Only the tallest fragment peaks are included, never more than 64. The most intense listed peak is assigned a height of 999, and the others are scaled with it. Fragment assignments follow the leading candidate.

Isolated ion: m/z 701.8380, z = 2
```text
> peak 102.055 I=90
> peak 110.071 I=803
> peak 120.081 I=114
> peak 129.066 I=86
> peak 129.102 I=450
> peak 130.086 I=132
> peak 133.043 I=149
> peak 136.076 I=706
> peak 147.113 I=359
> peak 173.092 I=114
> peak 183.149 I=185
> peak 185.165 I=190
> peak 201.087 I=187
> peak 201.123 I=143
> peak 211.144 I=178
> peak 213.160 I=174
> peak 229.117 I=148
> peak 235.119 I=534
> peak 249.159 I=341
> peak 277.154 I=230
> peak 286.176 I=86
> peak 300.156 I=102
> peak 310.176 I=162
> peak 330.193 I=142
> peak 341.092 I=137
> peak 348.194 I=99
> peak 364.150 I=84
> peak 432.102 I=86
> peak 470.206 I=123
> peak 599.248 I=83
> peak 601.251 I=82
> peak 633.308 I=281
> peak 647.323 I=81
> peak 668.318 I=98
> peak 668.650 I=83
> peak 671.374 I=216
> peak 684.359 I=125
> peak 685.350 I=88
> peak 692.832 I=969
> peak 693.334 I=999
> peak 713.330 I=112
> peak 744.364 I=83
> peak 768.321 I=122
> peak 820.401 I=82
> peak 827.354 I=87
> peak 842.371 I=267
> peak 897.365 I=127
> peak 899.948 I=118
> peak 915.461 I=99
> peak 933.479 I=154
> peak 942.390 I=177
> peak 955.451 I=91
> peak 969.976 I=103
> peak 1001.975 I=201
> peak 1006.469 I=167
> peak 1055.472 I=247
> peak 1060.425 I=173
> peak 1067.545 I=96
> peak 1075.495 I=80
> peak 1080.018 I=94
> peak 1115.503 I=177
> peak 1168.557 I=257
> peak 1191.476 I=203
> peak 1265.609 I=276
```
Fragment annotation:
y1+	147.113
y2+	310.176
y3+	470.206
y4+	599.248
y6+	827.354
y7+	942.390
y8+	1055.472
y9+	1168.557
y10+	1265.609
y10++	633.308
b2+	235.119
y1-H2O+	129.102
y1-NH3+	130.086
b3-H2O+	330.193
b8-H2O+	915.461
b9-H2O+	1075.495
parent-H2O++	692.832
internal PL-CO	183.149
internal ID-CO	201.123
internal PL	211.144
internal ID	229.117
imm. E	102.055
imm. H	110.071
imm. C(cam)	133.043
imm. Y	136.076
parent-H2O++ isotope	693.334
Sequence: HPLIDEVEC[Carbamidomethyl]YK 99%
PTMs: carbamidomethylation on C9
Elemental formula: C62H95N15O20S
Precursor mass error: +1.1 ppm
Bonds covered: 9 of 10
Neutral mass: 1401.661 Da

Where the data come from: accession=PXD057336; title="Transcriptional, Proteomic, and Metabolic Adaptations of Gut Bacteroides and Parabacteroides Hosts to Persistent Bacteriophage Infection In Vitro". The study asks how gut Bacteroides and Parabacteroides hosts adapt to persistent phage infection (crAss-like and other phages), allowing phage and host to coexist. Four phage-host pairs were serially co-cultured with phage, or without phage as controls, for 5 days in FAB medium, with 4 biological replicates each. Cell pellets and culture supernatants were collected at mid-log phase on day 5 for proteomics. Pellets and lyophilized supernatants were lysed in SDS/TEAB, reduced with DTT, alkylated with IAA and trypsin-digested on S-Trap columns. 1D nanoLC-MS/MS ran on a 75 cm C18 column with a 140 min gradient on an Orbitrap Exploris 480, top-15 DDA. Proteolysis: trypsin. How were the spectra acquired? On Orbitrap Exploris 480, using HCD.